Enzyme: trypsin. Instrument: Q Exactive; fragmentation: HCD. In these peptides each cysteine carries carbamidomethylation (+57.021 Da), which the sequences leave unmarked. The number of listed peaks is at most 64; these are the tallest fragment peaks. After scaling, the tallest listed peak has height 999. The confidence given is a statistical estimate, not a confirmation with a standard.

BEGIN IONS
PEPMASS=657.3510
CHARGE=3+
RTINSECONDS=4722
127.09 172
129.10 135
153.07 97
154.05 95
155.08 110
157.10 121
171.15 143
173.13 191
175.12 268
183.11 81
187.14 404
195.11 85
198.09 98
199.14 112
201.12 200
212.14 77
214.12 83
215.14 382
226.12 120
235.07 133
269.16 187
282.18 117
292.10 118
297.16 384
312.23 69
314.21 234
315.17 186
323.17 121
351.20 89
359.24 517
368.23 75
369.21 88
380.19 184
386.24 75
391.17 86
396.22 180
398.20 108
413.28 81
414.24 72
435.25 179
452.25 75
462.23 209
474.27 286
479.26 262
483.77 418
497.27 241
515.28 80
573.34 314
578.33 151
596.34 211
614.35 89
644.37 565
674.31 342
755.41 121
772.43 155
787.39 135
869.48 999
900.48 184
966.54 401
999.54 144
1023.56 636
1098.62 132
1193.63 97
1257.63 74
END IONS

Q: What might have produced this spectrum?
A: VGGTVTVVSM[Oxidation]GPPQAVDALR (prob. 0.99)

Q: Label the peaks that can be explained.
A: 127.09 = int(GP-CO), 129.10 = a(2), 155.08 = int(GP), 157.10 = b(2), 171.15 = int(VV-CO), 173.13 = int(TV-CO), 175.12 = y(1), 183.11 = int(TV-H2O), 195.11 = int(PP), 199.14 = int(VV), 201.12 = int(TV), 214.12 = b(3), 226.12 = int(PQ), 235.07 = int(SM[Oxidation]), 292.10 = int(SM[Oxidation]G), 297.16 = b(4)-H2O, 315.17 = b(4), 323.17 = int(PPQ), 359.24 = y(3), 380.19 = int(GPPQ), 386.24 = a(5), 391.17 = int(VSM[Oxidation]G), 396.22 = b(5)-H2O, 414.24 = b(5), 435.25 = y(8)^2, 474.27 = y(4), 483.77 = y(9)^2, 497.27 = b(6)-H2O, 515.28 = b(6), 573.34 = y(5), 596.34 = b(7)-H2O, 614.35 = b(7), 644.37 = y(6), 755.41 = y(7)-NH3, 772.43 = y(7), 869.48 = y(8), 966.54 = y(9), 1023.56 = y(10), 1193.63 = y(12)-CH4SO, 1257.63 = y(12)
Another precursor seems to contribute: TIVVILPDTGER (2+, m/z 656.88): 215.14 = b(2), 314.21 = b(3), 413.28 = b(4), 462.23 = y(4), 674.31 = y(6), 787.39 = y(7), 900.48 = y(8), 999.54 = y(9), 1098.62 = y(10)